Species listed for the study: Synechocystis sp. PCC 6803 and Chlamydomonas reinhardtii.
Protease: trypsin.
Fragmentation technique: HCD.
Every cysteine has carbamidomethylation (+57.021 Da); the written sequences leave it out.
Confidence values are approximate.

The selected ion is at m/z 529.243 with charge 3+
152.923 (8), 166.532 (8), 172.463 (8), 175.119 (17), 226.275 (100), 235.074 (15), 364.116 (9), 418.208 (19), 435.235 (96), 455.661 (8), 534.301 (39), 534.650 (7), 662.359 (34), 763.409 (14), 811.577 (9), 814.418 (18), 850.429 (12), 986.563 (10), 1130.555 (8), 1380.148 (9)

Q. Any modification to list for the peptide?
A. Yes, the peptide bears oxidation on M1.

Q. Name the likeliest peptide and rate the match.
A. {"M[Oxidation]SEVGSESTQVPYR": "99%"}

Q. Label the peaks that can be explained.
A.
175.119 y1
435.235 y3
534.301 y4
662.359 y5
763.409 y6
235.074 b2
364.116 b3
418.208 y3-NH3

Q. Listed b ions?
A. b2 and b3.

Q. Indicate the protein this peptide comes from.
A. Uncharacterized protein (CHLRE_06g250100v5, A8HYV3, Chlamydomonas reinhardtii), residues 116 to 129; the same sequence is also encoded elsewhere (other genes: 1).